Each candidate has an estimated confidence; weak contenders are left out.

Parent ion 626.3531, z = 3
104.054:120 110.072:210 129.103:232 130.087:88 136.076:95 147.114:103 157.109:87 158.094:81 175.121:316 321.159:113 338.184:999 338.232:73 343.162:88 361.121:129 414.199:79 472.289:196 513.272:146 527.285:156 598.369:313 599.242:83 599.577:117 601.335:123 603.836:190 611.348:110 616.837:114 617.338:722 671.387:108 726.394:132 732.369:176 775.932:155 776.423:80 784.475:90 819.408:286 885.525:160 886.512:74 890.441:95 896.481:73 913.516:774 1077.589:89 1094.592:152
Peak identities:
ion	m/z
y1	175.121
y13++	611.348
y15++	726.394
y16++	775.932
y1-H2O	157.109
y1-NH3	158.094
y5-NH3	513.272
imm. H	110.072
First choice: AAAIVTEKGGAAGHLANVAR (60%)
Neutral mass: 1876.037 Da
Another precursor seems to contribute: MDNASMEPTVR, charge 2, m/z 625.78; its peaks: y4 472.289, y6 732.369, y7 819.408, y8 890.441

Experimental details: Recorded for this sample: material: cells; genotype: wild type; treatment: electron donor: methanol; dose: 20 mM; medium: sulfate basal medium with cobalt and vitamin B12; time: mid-exponential phase. The proteins had been digested by trypsin. Data were collected with HCD fragmentation on Orbitrap Exploris 480.